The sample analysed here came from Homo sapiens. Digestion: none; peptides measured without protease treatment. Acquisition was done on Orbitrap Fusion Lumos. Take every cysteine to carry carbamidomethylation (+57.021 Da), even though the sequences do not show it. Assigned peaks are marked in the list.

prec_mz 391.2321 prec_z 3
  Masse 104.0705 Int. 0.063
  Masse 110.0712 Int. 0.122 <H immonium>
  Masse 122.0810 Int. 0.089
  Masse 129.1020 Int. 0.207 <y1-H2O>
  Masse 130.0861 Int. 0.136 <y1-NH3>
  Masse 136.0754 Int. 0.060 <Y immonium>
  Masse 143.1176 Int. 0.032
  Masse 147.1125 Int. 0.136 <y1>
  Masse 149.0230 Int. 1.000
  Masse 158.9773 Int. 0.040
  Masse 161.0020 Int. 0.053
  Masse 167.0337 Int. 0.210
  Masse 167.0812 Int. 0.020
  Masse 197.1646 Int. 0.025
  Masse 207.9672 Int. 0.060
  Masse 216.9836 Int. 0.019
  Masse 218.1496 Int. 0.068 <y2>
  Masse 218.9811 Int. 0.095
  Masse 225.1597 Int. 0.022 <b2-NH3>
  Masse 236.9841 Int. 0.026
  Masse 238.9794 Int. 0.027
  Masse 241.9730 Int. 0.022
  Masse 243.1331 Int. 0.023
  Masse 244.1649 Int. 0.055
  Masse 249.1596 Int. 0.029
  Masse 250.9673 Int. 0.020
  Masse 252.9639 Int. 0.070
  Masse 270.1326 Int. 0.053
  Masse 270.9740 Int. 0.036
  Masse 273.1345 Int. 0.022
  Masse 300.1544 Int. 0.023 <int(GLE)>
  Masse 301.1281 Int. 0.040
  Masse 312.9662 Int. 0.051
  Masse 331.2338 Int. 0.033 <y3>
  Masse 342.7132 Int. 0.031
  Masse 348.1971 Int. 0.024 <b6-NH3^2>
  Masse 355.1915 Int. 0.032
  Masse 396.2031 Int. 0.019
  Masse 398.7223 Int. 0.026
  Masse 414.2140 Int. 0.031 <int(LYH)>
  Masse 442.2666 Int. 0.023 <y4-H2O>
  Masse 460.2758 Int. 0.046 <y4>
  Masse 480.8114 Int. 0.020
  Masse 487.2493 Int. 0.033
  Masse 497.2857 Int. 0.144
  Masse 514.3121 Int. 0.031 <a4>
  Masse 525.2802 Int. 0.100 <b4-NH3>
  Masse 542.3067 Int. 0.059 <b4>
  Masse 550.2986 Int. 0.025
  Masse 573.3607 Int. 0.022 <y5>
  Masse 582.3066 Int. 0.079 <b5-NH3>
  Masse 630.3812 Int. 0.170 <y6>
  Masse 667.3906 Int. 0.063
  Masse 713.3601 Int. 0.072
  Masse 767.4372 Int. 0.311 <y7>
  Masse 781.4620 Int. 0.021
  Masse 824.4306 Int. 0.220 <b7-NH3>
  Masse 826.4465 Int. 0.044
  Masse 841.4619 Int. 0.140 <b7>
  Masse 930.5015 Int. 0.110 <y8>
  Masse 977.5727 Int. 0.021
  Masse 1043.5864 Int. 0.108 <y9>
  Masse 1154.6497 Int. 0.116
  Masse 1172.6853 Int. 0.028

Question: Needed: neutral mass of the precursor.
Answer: First m/z − 1.00728, then × 3: 1170.674 Da.

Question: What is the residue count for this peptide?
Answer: Residue count: 10.

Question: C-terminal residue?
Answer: The residue is lysine (K).

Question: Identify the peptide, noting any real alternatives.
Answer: KLYHGLELAK, probability 99%